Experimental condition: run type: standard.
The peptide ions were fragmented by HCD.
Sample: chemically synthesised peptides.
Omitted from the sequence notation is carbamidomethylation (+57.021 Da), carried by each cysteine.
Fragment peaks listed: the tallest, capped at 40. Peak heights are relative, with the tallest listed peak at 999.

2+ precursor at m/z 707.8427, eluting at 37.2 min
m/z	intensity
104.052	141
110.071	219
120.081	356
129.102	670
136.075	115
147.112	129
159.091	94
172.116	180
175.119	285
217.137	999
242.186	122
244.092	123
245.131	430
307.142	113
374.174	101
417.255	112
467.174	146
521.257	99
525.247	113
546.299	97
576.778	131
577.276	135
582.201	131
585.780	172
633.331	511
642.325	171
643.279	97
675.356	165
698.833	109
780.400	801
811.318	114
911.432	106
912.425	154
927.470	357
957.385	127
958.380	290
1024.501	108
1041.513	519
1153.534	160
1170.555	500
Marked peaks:
| m/z | ion |
|---|---|
| 175.119 | y1 +R |
| 417.255 | y3 +NK |
| 546.299 | y4 +E |
| 633.331 | y5 +S |
| 780.400 | y6 +F |
| 927.470 | y7 +F |
| 1041.513 | y8 +N |
| 521.257 | y8 2+ |
| 1170.555 | y9 +E |
| 585.780 | y9 2+ |
| 642.325 | y10 2+ +L |
| 245.131 | b2 +ML |
| 374.174 | b3 +E |
| 1153.534 | y9-NH3 |
| 576.778 | y9-H2O 2+ |
| 217.137 | a2 |
| 698.833 | p-H2O 2+ |
| 244.092 | EN internal |
| 104.052 | imm. M |
| 120.081 | imm. F |
| 577.276 | y9-H2O 2+ isotope |
What it could be:
* MLENFFSENKR, confident, 99%
PTMs: none | Monoisotopic mass: 1413.6711 Da | Mass error: -0.2 ppm | Bond coverage: 9 of 10 | Observed mass: 1413.671 Da